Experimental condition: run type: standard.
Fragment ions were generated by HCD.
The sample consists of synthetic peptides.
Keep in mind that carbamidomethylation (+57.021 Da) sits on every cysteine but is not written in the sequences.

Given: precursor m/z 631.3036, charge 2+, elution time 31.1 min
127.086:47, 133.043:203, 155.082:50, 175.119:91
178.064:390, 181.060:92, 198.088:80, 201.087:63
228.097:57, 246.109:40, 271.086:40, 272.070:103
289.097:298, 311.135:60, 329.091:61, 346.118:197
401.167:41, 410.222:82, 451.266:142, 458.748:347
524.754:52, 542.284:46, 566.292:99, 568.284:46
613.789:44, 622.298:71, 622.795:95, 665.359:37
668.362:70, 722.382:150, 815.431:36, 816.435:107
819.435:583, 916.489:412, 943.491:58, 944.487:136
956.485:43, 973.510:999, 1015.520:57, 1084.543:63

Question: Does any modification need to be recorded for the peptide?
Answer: No.

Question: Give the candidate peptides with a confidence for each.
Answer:
1. CQGPPGVDLYR, probability 0.99

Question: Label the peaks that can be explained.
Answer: [(127.086, "int. GP-CO"), (133.043, "a1"), (155.082, "int. GP"), (175.119, "y1"), (271.086, "b2-H2O"), (272.070, "b2-NH3"), (289.097, "b2"), (329.091, "b3-NH3"), (346.118, "b3"), (410.222, "y7^2"), (451.266, "y3"), (458.748, "y8^2"), (542.284, "y10-H2O^2"), (566.292, "y4"), (622.298, "p-H2O^2"), (622.795, "p-NH3^2"), (665.359, "y5"), (722.382, "y6"), (819.435, "y7"), (916.489, "y8"), (956.485, "y9-NH3"), (973.510, "y9"), (1084.543, "y10-NH3")]

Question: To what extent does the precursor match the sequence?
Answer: Expected m/z 631.3033; deviation +0.4 ppm.

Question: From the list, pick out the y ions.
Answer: y1, y3, y4, y5, y6, y7, y8 and y9.